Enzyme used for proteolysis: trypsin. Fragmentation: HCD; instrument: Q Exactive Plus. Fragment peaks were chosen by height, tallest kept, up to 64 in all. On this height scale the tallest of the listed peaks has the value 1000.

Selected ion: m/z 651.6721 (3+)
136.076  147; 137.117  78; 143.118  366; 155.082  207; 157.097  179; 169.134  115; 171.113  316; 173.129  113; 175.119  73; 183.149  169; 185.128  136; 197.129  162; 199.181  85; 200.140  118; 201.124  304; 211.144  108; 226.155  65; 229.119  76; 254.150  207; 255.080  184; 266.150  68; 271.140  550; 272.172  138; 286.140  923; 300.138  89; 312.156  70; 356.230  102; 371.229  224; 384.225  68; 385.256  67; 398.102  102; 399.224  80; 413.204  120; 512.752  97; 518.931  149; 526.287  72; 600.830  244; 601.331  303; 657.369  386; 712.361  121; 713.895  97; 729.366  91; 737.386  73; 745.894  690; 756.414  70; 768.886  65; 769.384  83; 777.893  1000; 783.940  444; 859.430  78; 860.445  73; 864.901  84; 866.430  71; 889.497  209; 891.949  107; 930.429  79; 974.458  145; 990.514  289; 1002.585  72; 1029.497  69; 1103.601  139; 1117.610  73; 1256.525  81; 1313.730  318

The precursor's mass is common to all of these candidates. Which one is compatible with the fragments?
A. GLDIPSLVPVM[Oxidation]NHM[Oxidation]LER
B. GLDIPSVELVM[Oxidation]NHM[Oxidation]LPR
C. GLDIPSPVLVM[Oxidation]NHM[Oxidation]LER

GLDIPSVELVM[Oxidation]NHM[Oxidation]LPR, listed as B.

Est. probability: 0.99
Assignments: 175.119 y1, 272.172 y2, 385.256 y3, 930.429 y7, 1029.497 y8, 729.366 y12^2, 777.893 y13^2, 891.949 y15^2, 171.113 b2, 286.140 b3, 399.224 b4, 866.430 y7-CH4SO, 745.894 y13-CH4SO^2, 768.886 y13-H2O^2, 769.384 y13-NH3^2, 143.118 a2, 371.229 a4, 413.204 DIPS internal, 526.287 PSVEL internal